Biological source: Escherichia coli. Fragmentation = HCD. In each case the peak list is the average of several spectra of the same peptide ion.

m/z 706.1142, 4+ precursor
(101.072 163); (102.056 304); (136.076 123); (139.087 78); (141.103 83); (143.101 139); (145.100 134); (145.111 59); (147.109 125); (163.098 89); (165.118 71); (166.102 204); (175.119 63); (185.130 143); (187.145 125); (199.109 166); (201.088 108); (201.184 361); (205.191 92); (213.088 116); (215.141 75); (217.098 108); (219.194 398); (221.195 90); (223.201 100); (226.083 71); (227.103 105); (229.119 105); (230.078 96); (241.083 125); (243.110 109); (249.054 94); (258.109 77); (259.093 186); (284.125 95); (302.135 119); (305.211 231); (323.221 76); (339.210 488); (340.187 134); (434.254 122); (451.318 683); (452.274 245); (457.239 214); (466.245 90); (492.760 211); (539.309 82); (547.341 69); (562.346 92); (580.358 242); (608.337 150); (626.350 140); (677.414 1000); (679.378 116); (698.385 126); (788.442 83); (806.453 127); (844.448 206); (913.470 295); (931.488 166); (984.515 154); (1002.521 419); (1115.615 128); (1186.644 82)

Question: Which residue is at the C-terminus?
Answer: Lysine, written K.

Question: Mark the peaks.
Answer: 451.318 (y1) | 580.358 (y2) | 677.414 (y3) | 339.210 (y3^2) | 806.453 (y4) | 452.274 (b1) | 539.309 (b2) | 626.350 (b3) | 844.448 (b5) | 931.488 (b6) | 1002.521 (b7) | 1115.615 (b8) | 1186.644 (b9) | 562.346 (y2-H2O) | 788.442 (y4-H2O) | 608.337 (b3-H2O) | 679.378 (b4-H2O) | 913.470 (b6-H2O) | 984.515 (b7-H2O) | 185.130 (AL internal) | 187.145 (TL-CO internal) | 199.109 (EP-CO internal) | 201.088 (AE internal) | 215.141 (TL internal) | 227.103 (EP internal) | 229.119 (LD internal) | 230.078 (DN internal) | 241.083 (EE-H2O internal) | 243.110 (NQ internal) | 258.109 (QE internal) | 259.093 (EE internal) | 284.125 (AET-H2O internal) | 302.135 (AET internal) | 101.072 (immonium Q) | 102.056 (immonium E) | 305.211 (intact tag)

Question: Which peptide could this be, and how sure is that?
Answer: (itraq8)-FSSAFSALAETLDNQEEPEK(itraq8), confident

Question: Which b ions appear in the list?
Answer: b1, b2, b3, b5, b6, b7, b8 and b9.

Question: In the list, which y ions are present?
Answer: y1, y2, y3 and y4.

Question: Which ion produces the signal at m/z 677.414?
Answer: Peak at m/z 677.414, assigned y3: the last 3 residues (PEK), charge 1+.